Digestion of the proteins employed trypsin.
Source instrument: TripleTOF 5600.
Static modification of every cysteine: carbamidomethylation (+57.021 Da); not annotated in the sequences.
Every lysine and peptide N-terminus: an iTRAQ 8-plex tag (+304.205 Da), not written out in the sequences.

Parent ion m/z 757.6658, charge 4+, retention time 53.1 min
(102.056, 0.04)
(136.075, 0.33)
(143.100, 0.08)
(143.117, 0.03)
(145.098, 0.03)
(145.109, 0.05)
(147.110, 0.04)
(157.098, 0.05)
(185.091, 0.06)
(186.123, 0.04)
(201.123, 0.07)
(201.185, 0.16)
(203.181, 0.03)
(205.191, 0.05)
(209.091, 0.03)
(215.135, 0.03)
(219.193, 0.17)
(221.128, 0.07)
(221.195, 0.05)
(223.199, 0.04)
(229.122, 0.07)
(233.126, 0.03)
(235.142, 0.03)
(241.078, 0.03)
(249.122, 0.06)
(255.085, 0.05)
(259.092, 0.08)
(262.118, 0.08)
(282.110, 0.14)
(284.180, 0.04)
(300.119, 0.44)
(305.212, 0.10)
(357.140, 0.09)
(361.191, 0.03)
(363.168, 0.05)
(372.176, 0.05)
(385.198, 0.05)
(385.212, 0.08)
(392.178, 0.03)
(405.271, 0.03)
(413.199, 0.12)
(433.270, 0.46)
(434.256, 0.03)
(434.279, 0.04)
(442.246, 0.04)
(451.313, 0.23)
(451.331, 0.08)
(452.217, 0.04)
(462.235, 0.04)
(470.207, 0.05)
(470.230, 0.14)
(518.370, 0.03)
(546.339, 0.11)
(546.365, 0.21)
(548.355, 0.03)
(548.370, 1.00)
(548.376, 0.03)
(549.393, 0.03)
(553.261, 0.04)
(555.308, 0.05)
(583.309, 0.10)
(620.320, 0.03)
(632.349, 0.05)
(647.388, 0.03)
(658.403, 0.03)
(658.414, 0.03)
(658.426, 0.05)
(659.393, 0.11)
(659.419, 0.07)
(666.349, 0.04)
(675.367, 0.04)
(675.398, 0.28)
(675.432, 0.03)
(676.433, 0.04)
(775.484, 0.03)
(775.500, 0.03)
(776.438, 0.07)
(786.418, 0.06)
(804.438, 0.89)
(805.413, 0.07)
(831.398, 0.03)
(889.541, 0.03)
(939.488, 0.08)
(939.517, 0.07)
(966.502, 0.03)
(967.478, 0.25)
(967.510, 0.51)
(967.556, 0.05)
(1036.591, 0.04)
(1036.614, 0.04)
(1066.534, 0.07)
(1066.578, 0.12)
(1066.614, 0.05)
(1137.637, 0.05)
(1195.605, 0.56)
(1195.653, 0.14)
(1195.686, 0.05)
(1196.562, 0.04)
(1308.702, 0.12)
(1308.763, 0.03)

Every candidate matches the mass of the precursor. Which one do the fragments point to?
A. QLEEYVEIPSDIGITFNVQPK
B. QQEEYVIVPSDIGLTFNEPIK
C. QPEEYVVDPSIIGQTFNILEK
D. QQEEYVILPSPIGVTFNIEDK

QLEEYVEIPSDIGITFNVQPK (A).

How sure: 99%
Explained peaks: immonium E (102.056); immonium Y (136.075); int PS-CO (157.098); int PS (185.091); int TF-CO (221.128); int TF (249.122); int EE (259.092); int FN (262.118); int PSD-H2O (282.110); int PSD (300.119); whole tag (305.212); int TFN (363.168); int LEE (372.176); a(1) (405.271); b(1) (433.270); y(1) (451.313); int TFNV (462.235); a(2) (518.370); b(2) (546.365); y(2) (548.370); int PSDIGI (583.309); y(3)-NH3 (659.393); b(3) (675.398); y(3) (676.433); y(4) (775.500); b(4)-H2O (786.418); b(4) (804.438); y(5) (889.541); b(5) (967.510); y(6) (1036.614); b(6) (1066.578); y(7) (1137.637); b(7) (1195.605); b(8) (1308.702)